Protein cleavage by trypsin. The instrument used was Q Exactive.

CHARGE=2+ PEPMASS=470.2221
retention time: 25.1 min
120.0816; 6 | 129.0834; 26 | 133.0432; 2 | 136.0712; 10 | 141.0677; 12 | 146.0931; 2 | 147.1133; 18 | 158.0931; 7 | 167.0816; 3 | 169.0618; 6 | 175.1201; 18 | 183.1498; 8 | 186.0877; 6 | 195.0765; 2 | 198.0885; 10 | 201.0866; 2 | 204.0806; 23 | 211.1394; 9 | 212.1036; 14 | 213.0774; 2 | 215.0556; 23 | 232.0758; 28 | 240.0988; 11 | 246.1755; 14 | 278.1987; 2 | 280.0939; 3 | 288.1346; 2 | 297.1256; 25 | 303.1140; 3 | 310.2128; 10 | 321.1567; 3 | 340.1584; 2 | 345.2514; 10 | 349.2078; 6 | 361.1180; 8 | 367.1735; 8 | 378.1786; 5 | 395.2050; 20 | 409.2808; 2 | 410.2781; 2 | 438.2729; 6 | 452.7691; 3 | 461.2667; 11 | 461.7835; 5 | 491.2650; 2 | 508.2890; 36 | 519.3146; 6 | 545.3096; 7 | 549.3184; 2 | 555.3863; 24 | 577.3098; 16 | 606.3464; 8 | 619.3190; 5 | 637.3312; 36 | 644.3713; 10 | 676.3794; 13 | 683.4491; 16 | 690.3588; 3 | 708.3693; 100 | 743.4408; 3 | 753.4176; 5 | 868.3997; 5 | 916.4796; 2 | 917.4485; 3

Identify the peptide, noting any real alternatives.
AC[Carbamidomethyl]AELGYR (confident, 99%)

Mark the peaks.
* 133.0432 = C(cam) immonium
* 158.0931 = y1-NH3
* 175.1201 = y1
* 201.0866 = int. AE
* 204.0806 = a2
* 232.0758 = b2
* 303.1140 = b3
* 321.1567 = y2-NH3
* 361.1180 = int. C[Carbamidomethyl]AE
* 378.1786 = y3-NH3
* 395.2050 = y3
* 491.2650 = y4-NH3
* 508.2890 = y4
* 619.3190 = y5-H2O
* 637.3312 = y5
* 690.3588 = y6-H2O
* 708.3693 = y6
* 868.3997 = y7

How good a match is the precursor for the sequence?
A theoretical m/z of 470.2213 puts the error at +1.7 ppm.